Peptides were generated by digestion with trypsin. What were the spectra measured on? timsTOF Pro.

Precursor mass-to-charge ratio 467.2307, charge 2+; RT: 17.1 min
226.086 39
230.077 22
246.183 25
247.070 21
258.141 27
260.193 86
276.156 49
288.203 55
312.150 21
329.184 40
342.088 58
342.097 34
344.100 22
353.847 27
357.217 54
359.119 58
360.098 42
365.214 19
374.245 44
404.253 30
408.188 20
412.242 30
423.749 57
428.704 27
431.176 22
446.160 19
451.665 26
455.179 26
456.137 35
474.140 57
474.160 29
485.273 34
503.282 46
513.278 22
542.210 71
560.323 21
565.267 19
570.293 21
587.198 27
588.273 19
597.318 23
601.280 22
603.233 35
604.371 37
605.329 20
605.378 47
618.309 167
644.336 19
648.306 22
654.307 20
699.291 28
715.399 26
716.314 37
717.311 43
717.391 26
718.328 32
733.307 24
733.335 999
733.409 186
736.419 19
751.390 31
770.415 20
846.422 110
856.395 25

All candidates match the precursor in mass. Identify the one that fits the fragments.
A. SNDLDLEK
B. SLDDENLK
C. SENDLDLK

Which one? B, SLDDENLK. b and y ions matched in the spectrum: 2 for A, 7 for B and 4 for C.

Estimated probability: 99%
Marked peaks:
260.193	y2
374.245	y3
503.282	y4
618.309	y5
733.335	y6
846.422	y7
431.176	b4
357.217	y3-NH3
485.273	y4-H2O
601.280	y5-NH3
716.314	y6-NH3
542.210	b5-H2O
359.119	int. DEN